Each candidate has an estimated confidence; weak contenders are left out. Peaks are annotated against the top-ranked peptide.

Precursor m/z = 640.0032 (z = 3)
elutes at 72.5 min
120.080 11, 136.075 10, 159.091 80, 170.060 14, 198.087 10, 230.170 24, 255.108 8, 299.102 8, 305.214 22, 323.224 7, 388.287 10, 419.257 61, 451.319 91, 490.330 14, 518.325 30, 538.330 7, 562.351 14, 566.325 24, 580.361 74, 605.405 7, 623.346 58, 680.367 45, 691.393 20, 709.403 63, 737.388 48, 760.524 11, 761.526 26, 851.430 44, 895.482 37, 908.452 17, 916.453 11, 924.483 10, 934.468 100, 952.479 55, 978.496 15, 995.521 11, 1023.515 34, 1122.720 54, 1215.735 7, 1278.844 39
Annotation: 451.319 y1, 580.361 y2, 709.403 y3, 895.482 y4, 419.257 b1, 566.325 b2, 623.346 b3, 680.367 b4, 737.388 b5, 851.430 b6, 952.479 b7, 1023.515 b8, 562.351 y2-H2O, 691.393 y3-H2O, 934.468 b7-H2O, 538.330 a2, 924.483 a7, 995.521 a8, 120.080 imm F, 159.091 imm W, 305.214 cleaved tag
Top candidate: [TMTpro]-NFGGGNTAWEEK[TMTpro]
Posterior probability: 0.99
Alternative assignments: none
Modified residues: a TMTpro tag on the N-terminus and a TMTpro tag on K12
Monoisotopic mass: 1916.9878 Da
Precursor error: -0.0 ppm
Intensity explained: 74%
Backbone bonds with an ion: 11 of 11
Neutral mass: 1916.988 Da
Residues the ladder does not order: none

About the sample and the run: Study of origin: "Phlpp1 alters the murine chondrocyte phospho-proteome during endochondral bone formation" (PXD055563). The sample was prepared from Mus musculus. Sample details: material: chondrocytes; extract: total protein (unenriched); fraction: 04. Proteolytic enzyme: trypsin. Recorded on Orbitrap Fusion Lumos.